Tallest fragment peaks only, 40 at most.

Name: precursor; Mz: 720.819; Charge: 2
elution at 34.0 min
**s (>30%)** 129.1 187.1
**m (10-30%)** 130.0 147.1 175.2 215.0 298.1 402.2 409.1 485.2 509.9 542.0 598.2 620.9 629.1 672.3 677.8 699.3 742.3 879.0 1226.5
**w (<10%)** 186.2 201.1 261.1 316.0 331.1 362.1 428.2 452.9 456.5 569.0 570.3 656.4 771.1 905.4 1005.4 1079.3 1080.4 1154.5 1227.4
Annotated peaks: 147.1: y1 +K, 298.1: y2 +C[+47.9847], 542.0: y4 +DE, 629.1: y5 +S, 742.3: y6 +I, 1079.3: y9 +AEH, 1226.5: y10 +F, 215.0: b2 +TI, 362.1: b3 +F, 699.3: b6 +AEH, 129.1: y1-H2O, 409.1: y3-H2O, 187.1: a2, 1080.4: y9 isotope, 1227.4: y10 isotope
Candidate: TIFAEHISDEC[+47.9847]K 90%
Modifications: trioxidation on C11
Elemental formula: C60H93N15O24S
Backbone bonds with an ion: 7 of 11
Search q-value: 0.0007
Observed mass: 1439.623 Da
Order taken from the database: T1-I2, A4-H6, D9-E10

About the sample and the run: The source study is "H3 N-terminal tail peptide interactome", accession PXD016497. Biological source: Xenopus laevis. Experimental condition: material: egg extract; extract: biotinylated H3.3 N-terminal tail peptide pull-down, streptavidin beads. Proteins were digested with trypsin. Measured on Orbitrap Fusion (HCD). The fragment scans are low resolution (about ±0.5 m/z).